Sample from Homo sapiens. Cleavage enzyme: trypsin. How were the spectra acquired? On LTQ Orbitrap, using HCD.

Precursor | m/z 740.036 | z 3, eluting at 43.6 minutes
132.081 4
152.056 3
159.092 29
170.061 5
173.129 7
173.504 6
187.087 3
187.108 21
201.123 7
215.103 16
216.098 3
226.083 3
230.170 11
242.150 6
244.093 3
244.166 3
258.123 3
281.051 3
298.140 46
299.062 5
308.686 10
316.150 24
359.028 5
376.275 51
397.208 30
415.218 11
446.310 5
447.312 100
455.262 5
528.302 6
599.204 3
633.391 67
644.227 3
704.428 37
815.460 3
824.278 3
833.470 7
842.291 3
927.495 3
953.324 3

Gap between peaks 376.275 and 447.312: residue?
Observed 71.037, residue mass 71.037, matched to alanine (A).

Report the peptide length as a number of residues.
The peptide has 18 residues.

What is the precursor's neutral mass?
Subtract 1.00728 from the m/z and multiply the result by 3: 2217.086 Da.

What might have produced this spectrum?
DVTVLQNTDGNNNEAWAK[TMT6plex]
Estimated confidence: very high
Could also be: nothing close

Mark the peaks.
376.275 y1, 447.312 y2, 633.391 y3, 704.428 y4, 833.470 y5, 215.103 b2, 316.150 b3, 415.218 b4, 528.302 b5, 308.686 y3-NH3^2+, 815.460 y5-H2O, 298.140 b3-H2O, 397.208 b4-H2O, 187.108 a2, 173.129 VT-CO internal, 201.123 VT internal, 216.098 NT internal, 226.083 NE-H2O internal, 242.150 LQ internal, 244.093 NE internal, 258.123 AW internal, 455.262 VLQN internal, 159.092 Imm-W, 230.170 whole tag

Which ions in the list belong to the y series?
y1, y2, y3, y4 and y5.

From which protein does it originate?
Lactotransferrin (LTF, P02788), residues 566 to 583.